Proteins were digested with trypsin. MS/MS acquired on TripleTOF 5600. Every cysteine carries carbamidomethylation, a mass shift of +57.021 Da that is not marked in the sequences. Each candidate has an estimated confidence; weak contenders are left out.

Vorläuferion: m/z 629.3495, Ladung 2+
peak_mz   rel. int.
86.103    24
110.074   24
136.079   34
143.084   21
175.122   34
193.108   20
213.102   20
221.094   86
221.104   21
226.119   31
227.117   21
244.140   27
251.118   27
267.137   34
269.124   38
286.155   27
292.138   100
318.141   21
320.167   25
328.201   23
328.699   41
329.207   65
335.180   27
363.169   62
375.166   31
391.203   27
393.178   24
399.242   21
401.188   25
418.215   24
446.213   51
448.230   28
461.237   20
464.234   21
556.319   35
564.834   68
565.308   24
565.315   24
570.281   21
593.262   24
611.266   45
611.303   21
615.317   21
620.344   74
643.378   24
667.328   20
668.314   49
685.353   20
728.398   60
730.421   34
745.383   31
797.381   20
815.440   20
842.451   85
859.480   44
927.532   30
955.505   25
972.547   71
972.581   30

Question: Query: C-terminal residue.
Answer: The residue is arginine (R).

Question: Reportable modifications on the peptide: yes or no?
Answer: No modification to report.

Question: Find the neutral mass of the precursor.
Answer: The m/z less the proton mass (1.00728), all multiplied by 2, is 1256.684 Da.

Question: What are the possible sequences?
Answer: ERLESLNIQR, secure

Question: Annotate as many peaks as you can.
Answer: 175.122: y1, 269.124: b2-NH3, 286.155: b2, 399.242: b3, 556.319: y9-NH3++, 564.834: y9++, 615.317: b5, 620.344: precursor-H2O++, 643.378: y5, 728.398: b6, 730.421: y6, 842.451: b7, 859.480: y7, 927.532: a8, 955.505: b8, 972.547: y8

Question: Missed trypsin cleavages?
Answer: Missed cleavage count: 1; located after R2.